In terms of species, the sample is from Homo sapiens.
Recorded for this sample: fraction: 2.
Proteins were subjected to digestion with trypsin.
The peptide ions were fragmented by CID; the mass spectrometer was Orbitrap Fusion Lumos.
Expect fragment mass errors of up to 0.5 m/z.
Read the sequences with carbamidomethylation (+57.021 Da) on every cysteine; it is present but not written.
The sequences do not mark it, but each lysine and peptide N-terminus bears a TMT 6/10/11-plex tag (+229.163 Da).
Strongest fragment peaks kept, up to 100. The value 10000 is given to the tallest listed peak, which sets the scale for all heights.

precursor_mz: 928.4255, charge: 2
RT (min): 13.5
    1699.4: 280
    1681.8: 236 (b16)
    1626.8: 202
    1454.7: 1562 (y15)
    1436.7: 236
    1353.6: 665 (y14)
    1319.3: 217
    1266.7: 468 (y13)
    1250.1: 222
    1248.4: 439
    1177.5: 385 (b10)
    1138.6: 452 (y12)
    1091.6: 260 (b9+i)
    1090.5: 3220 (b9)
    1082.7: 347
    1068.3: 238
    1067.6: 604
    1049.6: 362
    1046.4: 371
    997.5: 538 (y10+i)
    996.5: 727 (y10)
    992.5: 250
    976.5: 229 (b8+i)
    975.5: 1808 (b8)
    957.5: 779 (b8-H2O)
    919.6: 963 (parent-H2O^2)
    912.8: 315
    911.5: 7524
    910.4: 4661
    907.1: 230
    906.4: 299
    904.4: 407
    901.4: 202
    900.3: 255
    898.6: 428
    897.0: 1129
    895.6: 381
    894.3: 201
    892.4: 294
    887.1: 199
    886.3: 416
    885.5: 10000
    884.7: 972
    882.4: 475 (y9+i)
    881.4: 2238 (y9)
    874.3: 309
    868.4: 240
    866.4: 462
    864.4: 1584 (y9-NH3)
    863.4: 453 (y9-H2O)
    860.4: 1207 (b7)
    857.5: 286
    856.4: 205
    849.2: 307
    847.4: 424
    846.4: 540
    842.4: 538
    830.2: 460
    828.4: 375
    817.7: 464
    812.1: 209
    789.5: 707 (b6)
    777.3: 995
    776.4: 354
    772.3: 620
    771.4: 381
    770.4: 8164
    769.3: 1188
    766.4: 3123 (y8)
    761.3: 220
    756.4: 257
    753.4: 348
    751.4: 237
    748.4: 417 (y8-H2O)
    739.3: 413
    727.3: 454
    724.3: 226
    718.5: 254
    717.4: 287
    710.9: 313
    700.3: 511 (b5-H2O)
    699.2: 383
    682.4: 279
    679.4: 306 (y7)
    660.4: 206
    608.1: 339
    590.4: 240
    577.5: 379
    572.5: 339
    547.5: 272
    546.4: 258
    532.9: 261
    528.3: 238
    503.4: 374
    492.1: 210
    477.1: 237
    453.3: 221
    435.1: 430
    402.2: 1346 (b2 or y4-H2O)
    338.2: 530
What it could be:
1. GDTSQAADDSASTTGSR: 99%
Formula: C68[13C]4H119N22[15N]O34 | Calculated monoisotopic mass: 1854.8394 Da | Bonds covered: 10 of 16 | Order not shown by the fragments: G1-D2, A11-S16